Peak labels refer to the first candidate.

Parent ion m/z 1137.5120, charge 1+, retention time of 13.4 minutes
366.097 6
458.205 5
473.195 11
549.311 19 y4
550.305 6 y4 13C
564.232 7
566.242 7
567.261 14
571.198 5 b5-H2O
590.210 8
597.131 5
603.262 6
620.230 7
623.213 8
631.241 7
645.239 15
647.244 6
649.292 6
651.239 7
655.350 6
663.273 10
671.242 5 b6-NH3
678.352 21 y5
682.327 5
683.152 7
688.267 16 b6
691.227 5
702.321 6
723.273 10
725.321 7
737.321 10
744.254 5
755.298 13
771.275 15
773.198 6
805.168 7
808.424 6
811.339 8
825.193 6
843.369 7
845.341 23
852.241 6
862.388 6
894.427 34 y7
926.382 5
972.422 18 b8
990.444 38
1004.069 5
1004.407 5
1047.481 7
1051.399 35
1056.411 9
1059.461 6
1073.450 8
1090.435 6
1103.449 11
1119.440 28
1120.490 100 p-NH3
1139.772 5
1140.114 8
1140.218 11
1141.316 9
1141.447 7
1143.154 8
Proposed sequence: NESEEVRQF
Confidence in the match: high
Calculated monoisotopic mass: 1136.5098 Da
Error: -4.5 ppm
Matched intensity: 31%
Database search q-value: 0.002
From protein: Calpain small subunit 1 (CAPNS1, P04632)
Taxon: Homo sapiens
Observed mass: 1136.505 Da

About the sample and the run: The sample material stems from Homo sapiens. Conditions of this sample: material: pleural effusion cells; clinical group: epithelioid malignant pleural mesothelioma; extract: HLA class I peptides (W6/32 immunoprecipitation). The experiment did not involve protease digestion of the sample. Mass spectrometer used: Bruker Daltonics timsTOF series.